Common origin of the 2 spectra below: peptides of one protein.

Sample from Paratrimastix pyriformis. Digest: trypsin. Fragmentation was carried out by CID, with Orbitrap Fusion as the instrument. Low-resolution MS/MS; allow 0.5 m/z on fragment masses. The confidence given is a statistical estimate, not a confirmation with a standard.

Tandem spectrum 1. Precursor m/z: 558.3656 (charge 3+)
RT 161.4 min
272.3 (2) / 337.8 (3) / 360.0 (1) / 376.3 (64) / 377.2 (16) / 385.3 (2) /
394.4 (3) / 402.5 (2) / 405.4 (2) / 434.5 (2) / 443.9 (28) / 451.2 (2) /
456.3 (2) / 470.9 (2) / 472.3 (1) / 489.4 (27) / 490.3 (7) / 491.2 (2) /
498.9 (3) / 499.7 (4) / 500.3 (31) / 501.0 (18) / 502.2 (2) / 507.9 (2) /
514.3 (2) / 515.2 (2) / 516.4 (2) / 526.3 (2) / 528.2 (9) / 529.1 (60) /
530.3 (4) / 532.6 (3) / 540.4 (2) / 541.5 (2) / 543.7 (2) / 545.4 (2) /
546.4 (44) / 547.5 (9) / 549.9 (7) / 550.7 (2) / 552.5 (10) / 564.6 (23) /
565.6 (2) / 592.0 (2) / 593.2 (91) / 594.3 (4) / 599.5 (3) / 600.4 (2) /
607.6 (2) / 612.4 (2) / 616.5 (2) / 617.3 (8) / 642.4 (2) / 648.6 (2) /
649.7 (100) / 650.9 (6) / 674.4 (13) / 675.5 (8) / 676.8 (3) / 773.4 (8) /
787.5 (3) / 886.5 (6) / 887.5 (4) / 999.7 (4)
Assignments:
| m/z | ion |
|---|---|
| 337.8 | y5^2 |
| 376.3 | y1 |
| 377.2 | y1+i |
| 394.4 | y6^2 |
| 443.9 | b6^2 |
| 456.3 | b2 |
| 489.4 | y2 |
| 490.3 | y2+i |
| 500.3 | b7^2 |
| 529.1 | b8^2 |
| 546.4 | y3 |
| 547.5 | y3+i |
| 552.5 | parent-H2O^3 |
| 564.6 | b9^2 |
| 593.2 | b10^2 |
| 617.3 | y4 |
| 642.4 | b4 |
| 649.7 | b11^2 |
| 674.4 | y5 |
| 773.4 | b5 |
| 787.5 | y6 |
| 886.5 | b6 |
| 887.5 | b6+i |
| 999.7 | b7 |
Possible identities:
1) (tmt)-LLSVMILGAGLK(tmt) [near certain, 99%]

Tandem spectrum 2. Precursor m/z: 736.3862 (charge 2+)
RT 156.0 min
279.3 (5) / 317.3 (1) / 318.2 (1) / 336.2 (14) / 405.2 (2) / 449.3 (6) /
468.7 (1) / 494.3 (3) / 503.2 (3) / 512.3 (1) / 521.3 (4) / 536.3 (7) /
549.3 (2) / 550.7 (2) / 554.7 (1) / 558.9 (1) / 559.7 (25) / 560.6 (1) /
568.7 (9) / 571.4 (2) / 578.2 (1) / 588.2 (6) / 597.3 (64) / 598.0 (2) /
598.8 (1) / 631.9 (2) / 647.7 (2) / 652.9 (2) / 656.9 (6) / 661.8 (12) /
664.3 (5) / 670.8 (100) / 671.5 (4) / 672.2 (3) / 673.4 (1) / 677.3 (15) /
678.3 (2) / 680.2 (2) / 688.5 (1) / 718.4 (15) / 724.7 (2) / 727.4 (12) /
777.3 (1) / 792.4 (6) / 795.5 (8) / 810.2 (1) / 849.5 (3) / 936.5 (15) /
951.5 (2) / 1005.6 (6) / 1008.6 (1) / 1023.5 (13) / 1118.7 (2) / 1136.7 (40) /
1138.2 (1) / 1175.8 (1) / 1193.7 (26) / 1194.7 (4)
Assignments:
| m/z | ion |
|---|---|
| 279.3 | y2 |
| 336.2 | y3 |
| 449.3 | y4 |
| 503.2 | b3-H2O |
| 521.3 | b3 |
| 536.3 | y5 |
| 677.3 | b5 |
| 678.3 | b5+i |
| 727.4 | parent-H2O^2 |
| 792.4 | b6 |
| 795.5 | y8 |
| 849.5 | b7 |
| 936.5 | b8 |
| 1005.6 | b9-H2O |
| 1023.5 | b9 |
| 1136.7 | b10 |
| 1193.7 | b11 |
| 1194.7 | b11+i |
Possible identities:
1) (tmt)-SGFGVDGSSIGFL [near certain, 99%]

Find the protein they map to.
Glutamine synthetase (PAPYR_6825, A0ABQ8UJ02).

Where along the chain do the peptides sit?
SGFGVDGSSIGFL (56-68), LLSVMILGAGLK (345-356).

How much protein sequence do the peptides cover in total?
Sequence coverage is 6% (25 of 435 residues).